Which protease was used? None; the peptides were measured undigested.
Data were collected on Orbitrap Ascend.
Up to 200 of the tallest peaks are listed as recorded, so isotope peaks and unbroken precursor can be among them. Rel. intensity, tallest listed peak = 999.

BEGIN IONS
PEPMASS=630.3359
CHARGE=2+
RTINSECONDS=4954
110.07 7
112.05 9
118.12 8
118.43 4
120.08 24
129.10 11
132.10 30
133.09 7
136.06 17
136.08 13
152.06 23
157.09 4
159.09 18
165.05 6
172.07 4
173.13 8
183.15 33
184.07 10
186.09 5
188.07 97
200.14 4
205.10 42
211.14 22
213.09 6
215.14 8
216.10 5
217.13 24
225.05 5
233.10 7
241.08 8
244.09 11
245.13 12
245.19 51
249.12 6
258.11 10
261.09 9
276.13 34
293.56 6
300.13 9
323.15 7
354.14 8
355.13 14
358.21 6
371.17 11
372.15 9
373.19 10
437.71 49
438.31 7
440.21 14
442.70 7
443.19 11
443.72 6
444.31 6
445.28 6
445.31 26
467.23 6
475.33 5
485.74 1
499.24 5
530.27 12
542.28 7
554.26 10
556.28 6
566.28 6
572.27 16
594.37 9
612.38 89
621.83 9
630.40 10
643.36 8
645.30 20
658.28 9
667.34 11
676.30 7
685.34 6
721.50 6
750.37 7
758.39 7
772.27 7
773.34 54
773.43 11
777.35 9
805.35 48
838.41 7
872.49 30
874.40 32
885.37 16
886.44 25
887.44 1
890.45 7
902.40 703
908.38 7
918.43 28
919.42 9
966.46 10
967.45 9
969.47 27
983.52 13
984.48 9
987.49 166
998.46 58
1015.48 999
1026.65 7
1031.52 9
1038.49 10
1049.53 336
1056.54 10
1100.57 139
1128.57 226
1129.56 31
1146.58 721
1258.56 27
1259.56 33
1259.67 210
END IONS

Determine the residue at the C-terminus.
Leucine or isoleucine, L/I.

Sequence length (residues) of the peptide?
10 residues.

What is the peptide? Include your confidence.
#1 IPFERDQEIL 95%

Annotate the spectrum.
[(120.08, "Imm-F"), (132.10, "y1"), (183.15, "a2"), (211.14, "b2"), (216.10, "int(DQ-CO)"), (217.13, "int(PF-CO)"), (244.09, "int(DQ)"), (245.13, "int(PF)"), (245.19, "y2"), (258.11, "int(QE)"), (358.21, "b3"), (443.72, "b7^2"), (499.24, "b8-H2O^2"), (530.27, "int(PFER)"), (556.28, "b9-NH3^2"), (621.83, "precursor-NH3^2"), (643.36, "b5"), (645.30, "int(PFERD)"), (758.39, "b6"), (886.44, "b7"), (887.44, "b7+i"), (987.49, "a8"), (998.46, "b8-NH3"), (1015.48, "b8"), (1031.52, "y8-H2O"), (1049.53, "y8"), (1100.57, "a9"), (1128.57, "b9"), (1146.58, "y9"), (1259.67, "precursor")]

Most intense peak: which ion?
The signal at m/z 1015.48 is annotated b8: the first 8 residues (IPFERDQE), charge 1+.

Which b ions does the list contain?
b2, b3, b5, b6, b7, b8 and b9.